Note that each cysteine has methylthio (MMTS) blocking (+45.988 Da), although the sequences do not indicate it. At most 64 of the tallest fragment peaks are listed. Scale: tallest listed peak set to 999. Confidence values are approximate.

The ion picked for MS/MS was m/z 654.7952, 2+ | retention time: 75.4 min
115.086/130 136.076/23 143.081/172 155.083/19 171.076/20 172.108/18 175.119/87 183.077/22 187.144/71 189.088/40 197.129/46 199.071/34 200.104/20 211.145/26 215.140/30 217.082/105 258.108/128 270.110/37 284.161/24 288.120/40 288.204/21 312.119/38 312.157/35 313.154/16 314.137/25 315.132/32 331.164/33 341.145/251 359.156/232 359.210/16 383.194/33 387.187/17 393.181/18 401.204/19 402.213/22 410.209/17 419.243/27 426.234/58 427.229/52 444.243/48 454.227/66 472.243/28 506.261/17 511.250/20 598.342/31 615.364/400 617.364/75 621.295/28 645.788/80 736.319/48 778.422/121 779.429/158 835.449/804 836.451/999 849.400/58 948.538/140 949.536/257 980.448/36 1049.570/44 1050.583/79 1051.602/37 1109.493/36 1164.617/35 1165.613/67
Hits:
1. QAEMLDDLMDK (prob. 0.90)
Theoretical neutral mass: 1307.5737 Da; Mass error: +1.6 ppm; Explained intensity: 7%; Bond coverage: 7 of 10; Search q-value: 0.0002; Source protein: Adenylate kinase 2, mitochondrial (Ak2, P29410); Organism: Rattus norvegicus; Precursor neutral mass: 1307.576 Da; Order not shown by the fragments: Q1-A2, M9-K11
Annotated peaks:
a2	172.108
b2-NH3	183.077
b2	200.104
b3-NH3	312.119
y3	393.181
y4	506.261
y5	621.295
parent-H2O++	645.788
y6	736.319
y7	849.400
y8	980.448
y9	1109.493
Probable co-eluting peptide: AADTIGYPVMIR/2 at m/z 653.85, with b2 143.081, y1 175.119, b3 258.108, y2 288.204, b4 359.156, y3 419.243, b5 472.243, y5 615.364, y7 835.449, y8 948.538, y10 1164.617

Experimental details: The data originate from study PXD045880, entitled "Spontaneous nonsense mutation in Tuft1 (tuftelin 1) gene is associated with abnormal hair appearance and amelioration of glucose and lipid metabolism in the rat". The sample was taken from Rattus norvegicus. Liver powder solubilised in 1% SDS, reduced with TCEP, alkylated with MMTS, SP4 cleanup, Lys-C/trypsin digestion, C18 desalting; 50 cm C18 nanoLC, 120 min gradient, Orbitrap Exploris 480 DDA with FAIMS (-40/-60 V). The sample: strain: BXH6 recombinant inbred; material: liver; genotype: Tuft1 nonsense mutant. The proteins underwent trypsin digestion. Recorded with HCD fragmentation (instrument: Orbitrap Exploris 480).